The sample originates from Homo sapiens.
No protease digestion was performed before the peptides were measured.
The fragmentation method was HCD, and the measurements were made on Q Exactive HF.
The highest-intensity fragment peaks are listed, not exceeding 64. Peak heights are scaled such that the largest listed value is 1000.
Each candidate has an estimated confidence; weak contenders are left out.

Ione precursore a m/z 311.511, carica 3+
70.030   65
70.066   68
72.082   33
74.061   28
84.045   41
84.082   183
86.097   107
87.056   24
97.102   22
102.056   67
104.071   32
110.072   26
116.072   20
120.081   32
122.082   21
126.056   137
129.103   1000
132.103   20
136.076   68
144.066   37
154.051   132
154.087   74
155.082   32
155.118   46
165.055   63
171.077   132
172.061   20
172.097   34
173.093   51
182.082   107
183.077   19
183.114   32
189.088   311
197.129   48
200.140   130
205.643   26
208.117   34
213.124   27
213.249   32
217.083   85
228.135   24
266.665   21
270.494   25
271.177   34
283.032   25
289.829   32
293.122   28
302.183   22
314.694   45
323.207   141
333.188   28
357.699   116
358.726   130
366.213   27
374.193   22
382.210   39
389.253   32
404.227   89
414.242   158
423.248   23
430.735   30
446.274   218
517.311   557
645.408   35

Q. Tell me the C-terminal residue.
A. L/I (leucine or isoleucine).

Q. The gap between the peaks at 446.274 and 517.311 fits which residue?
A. The spacing of 71.037 matches alanine (A), whose residue mass is 71.037.

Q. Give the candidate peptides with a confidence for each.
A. SEAKAGTRL - near certain, 99%

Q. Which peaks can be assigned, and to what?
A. 517.311 y5 | 189.088 a2 | 446.274 y4 | 84.082 Imm-K-NH3 | 414.242 y8-H2O(2+) | 323.207 y6(2+) | 358.726 y7(2+) | 86.097 Imm-L/I | 217.083 b2 | 102.056 Imm-E | 314.694 y6-NH3(2+) | 84.045 Imm-E-H2O | 645.408 y6 | 271.177 y2-NH3 | 389.253 y3 | 74.061 Imm-T | 423.248 y8(2+) | 132.103 y1